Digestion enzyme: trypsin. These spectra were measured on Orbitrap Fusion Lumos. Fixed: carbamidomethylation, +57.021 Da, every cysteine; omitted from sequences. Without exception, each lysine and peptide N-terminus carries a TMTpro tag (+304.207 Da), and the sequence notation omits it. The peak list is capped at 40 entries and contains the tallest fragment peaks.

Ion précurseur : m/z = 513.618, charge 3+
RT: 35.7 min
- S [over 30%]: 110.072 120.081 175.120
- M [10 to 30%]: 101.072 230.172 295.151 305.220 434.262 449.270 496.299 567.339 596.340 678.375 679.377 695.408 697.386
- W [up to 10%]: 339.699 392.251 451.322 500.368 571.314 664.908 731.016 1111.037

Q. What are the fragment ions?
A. [(120.08, "imm. F"), (110.07, "imm. H"), (175.12, "y1"), (449.27, "b2"), (567.34, "y5"), (697.39, "b4"), (679.38, "b4-H2O"), (596.34, "b3"), (496.30, "y4"), (101.07, "imm. Q"), (678.38, "y6-NH3"), (295.15, "y2-NH3")]

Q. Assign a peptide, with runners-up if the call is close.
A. GSFTFQAALHR
Match probability: 0.99
Competing matches: none

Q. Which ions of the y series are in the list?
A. y1, y4 and y5.

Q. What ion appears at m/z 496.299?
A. The identity of the m/z 496.299 peak is y4: the last 4 residues (ALHR), charge 1+.